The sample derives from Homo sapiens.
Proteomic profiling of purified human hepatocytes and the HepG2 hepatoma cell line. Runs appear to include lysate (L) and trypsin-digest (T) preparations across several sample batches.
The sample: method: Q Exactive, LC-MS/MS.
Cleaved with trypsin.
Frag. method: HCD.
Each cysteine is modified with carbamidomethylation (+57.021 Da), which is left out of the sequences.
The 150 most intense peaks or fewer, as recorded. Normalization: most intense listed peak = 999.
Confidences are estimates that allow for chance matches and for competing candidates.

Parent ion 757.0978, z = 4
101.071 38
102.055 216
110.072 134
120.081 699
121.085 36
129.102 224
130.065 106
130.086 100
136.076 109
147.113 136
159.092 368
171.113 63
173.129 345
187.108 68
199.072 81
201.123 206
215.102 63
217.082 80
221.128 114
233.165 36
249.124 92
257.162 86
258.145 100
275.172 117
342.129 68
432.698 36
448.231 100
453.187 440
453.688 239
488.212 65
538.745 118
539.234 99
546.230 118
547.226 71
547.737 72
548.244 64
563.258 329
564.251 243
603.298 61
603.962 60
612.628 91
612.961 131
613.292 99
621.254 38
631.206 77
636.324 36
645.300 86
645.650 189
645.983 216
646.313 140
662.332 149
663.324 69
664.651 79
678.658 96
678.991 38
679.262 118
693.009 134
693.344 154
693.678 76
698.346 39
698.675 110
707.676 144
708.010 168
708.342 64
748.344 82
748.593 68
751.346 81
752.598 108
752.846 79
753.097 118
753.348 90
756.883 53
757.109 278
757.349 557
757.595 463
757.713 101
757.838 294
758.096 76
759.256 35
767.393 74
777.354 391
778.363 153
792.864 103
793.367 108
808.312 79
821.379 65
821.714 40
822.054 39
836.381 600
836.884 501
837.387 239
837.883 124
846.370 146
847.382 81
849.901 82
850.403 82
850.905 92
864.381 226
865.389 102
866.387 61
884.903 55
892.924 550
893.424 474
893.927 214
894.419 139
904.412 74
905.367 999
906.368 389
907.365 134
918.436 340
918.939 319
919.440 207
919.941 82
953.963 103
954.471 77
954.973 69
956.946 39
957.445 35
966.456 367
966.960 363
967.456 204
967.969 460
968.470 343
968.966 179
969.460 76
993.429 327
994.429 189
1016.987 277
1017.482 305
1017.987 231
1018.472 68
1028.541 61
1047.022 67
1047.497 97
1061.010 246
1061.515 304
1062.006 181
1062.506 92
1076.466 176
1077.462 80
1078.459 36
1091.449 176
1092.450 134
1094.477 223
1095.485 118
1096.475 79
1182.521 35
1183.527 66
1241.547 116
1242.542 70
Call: RYQDVDSETFISTRHVWPEDCEQK [99%]
PTMs: only the fixed ones
Mass error: -1.7 ppm
Intensity explained: 80%
Cleavages seen: 18 of 23
Stretches of unproven order: R1-Q3, T13-R14, E19-D20, C21-E22
Matched peaks: [(101.071, "Imm-Q"), (102.055, "Imm-E"), (110.072, "Imm-H"), (120.081, "Imm-F"), (121.085, "Imm-F M+1"), (129.102, "y1-H2O"), (130.086, "y1-NH3"), (136.076, "Imm-Y"), (147.113, "y1"), (159.092, "Imm-W"), (173.129, "int. IS-CO"), (187.108, "int. DV-CO"), (199.072, "int. SE-H2O"), (201.123, "int. IS"), (215.102, "int. DV"), (217.082, "int. SE"), (221.128, "int. TF-CO"), (249.124, "int. TF"), (257.162, "y2-H2O"), (258.145, "y2-NH3"), (275.172, "y2"), (342.129, "int. PED"), (432.698, "b7++"), (448.231, "b3"), (453.187, "y7++"), (453.688, "y7++ M+1"), (488.212, "b8-H2O++"), (539.234, "b9-NH3++"), (546.230, "y8++"), (547.226, "y4-NH3"), (547.737, "b9++"), (563.258, "b4"), (564.251, "y4"), (612.628, "b15+++"), (612.961, "b15+++ M+1"), (613.292, "b15+++ M+2"), (631.206, "int. PEDCE"), (645.300, "b5-NH3"), (645.650, "b16+++"), (645.983, "b16+++ M+1"), (646.313, "b16+++ M+2"), (662.332, "b5"), (707.676, "b17+++"), (708.010, "b17+++ M+1"), (708.342, "b17+++ M+2"), (752.598, "prec-H2O++++"), (752.846, "prec-NH3++++"), (753.097, "prec-NH3++++ M+1"), (753.348, "prec-NH3++++ M+2"), (777.354, "b6"), (778.363, "b6 M+1"), (792.864, "y12++"), (793.367, "y12++ M+1"), (808.312, "y6"), (821.379, "b20+++"), (821.714, "b20+++ M+1"), (822.054, "b20+++ M+2"), (836.381, "y13++"), (836.884, "y13++ M+1"), (837.387, "y13++ M+2"), (837.883, "y13++ M+3"), (846.370, "b7-H2O"), (847.382, "b7-H2O M+1"), (849.901, "b14++"), (850.403, "b14++ M+1"), (850.905, "b14++ M+2"), (864.381, "b7"), (865.389, "b7 M+1"), (866.387, "b7 M+2"), (892.924, "y14++"), (893.424, "y14++ M+1"), (893.927, "y14++ M+2"), (905.367, "y7"), (906.368, "y7 M+1"), (907.365, "y7 M+2"), (918.436, "b15++"), (918.939, "b15++ M+1"), (919.440, "b15++ M+2"), (919.941, "b15++ M+3"), (966.456, "y15++"), (966.960, "y15++ M+1"), (967.456, "y15++ M+2"), (967.969, "b16++"), (968.470, "b16++ M+1"), (968.966, "b16++ M+2"), (969.460, "b16++ M+3"), (993.429, "b8"), (994.429, "b8 M+1"), (1016.987, "y16++"), (1017.482, "y16++ M+1"), (1017.987, "y16++ M+2"), (1061.010, "b17++"), (1061.515, "b17++ M+1"), (1076.466, "b9-H2O"), (1077.462, "b9-H2O M+1"), (1078.459, "b9-H2O M+2"), (1091.449, "y8"), (1092.450, "y8 M+1"), (1094.477, "b9"), (1095.485, "b9 M+1"), (1182.521, "y19++"), (1241.547, "b10"), (1242.542, "b10 M+1")]